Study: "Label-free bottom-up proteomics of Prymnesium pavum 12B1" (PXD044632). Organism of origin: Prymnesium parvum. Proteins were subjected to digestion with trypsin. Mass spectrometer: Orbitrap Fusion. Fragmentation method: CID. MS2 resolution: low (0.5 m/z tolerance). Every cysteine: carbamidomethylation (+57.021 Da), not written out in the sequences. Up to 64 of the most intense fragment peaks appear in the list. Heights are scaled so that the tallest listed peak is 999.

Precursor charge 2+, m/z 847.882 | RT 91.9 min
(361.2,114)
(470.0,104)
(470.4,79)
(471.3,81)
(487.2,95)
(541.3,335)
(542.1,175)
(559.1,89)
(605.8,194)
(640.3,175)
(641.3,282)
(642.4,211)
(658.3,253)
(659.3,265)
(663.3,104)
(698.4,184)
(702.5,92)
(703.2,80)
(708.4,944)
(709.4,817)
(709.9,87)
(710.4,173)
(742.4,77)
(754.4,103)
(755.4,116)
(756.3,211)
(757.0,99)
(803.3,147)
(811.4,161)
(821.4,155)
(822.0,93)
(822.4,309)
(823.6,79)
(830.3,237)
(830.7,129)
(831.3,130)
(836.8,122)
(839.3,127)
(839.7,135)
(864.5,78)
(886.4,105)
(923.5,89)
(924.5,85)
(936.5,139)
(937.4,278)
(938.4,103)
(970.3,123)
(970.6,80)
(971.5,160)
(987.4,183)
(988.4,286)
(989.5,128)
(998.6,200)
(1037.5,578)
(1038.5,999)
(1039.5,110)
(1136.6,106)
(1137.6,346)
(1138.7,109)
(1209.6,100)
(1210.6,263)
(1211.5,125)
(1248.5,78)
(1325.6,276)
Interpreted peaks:
mz,ion
361.2,y2
708.4,y5
821.4,y6
936.5,y7
1037.5,y8
1136.6,y9
559.1,b5
658.3,b6
987.4,b9
803.3,y6-H2O
470.0,b4-H2O
541.3,b5-H2O
640.3,b6-H2O
641.3,b6-NH3
742.4,b7-NH3
970.6,b9-NH3
Hits:
* EENDAVTDLPYSWR	90%
PTMs: none; Chemical formula: C74H107N19O27; Explained intensity: 30%; Backbone bonds with an ion: 6 of 13